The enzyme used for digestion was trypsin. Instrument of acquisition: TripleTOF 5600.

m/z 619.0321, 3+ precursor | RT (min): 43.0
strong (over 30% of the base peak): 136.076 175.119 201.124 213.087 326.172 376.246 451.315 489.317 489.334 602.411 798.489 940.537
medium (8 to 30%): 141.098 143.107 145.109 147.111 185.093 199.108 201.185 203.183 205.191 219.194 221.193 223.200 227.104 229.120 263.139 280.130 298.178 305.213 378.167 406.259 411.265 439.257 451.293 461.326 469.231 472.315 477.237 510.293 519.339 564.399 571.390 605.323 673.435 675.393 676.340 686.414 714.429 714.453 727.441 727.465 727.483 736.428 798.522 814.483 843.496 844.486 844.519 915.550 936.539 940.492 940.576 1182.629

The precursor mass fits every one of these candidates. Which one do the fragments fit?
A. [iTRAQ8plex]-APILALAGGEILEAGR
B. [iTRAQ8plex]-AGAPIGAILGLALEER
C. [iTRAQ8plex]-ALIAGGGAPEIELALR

Answer: C
Count of matched b and y ions: 2 for A, 3 for B and 11 for C.

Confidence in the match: 0.99
Interpreted peaks:
ion	m/z
y1	175.119
tag ion	305.213
b1	376.246
y4	472.315
b2	489.334
b3	602.411
y6	714.453
y7	843.496
b7	844.519
b8	915.550
y8	940.537
y12	1182.629